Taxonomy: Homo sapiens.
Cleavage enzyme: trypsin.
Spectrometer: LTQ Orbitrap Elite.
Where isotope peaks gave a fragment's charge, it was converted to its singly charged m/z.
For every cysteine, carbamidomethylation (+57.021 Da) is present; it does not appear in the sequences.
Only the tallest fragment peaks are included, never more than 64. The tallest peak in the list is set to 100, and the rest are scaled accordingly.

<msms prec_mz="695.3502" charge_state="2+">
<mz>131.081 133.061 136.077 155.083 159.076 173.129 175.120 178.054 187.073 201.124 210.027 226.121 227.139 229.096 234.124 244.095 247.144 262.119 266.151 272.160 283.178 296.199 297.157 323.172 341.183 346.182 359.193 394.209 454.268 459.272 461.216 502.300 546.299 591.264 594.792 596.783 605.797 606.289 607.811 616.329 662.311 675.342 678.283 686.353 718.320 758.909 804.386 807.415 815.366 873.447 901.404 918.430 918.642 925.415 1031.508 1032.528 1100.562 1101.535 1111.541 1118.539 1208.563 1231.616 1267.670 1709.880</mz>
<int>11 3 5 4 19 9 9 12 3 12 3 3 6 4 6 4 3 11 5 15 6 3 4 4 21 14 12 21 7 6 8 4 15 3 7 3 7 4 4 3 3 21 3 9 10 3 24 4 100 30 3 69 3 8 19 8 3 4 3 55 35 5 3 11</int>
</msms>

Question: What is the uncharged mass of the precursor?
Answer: 1388.686 Da, calculated as (m/z − 1.00728) × 2.

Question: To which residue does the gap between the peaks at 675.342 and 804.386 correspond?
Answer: Observed difference: 129.044. Matching residue: glutamate (E). Residue mass: 129.043.

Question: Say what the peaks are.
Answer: 175.12: y1; 346.18: y3; 459.27: y4; 546.30: y5; 675.34: y6; 804.39: y7; 918.43: y8; 1031.51: y9; 1118.54: y10; 1231.62: y11; 159.08: b2; 272.16: b3; 359.19: b4; 1101.54: b11; 901.40: y8-NH3; 607.81: y11-NH3^2+; 341.18: b4-H2O; 454.27: b5-H2O; 131.08: a2; 686.35: precursor-H2O^2+; 173.13: internal LS-CO; 201.12: internal LS

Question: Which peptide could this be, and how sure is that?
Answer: SALSLNEESLGNR, very high

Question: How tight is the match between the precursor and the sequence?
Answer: -2.7 ppm, based on a calculated m/z of 695.3521.

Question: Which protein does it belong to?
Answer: Eukaryotic translation initiation factor 4B (EIF4B, P23588), residues 152 to 164.

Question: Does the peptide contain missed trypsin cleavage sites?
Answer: No site was missed.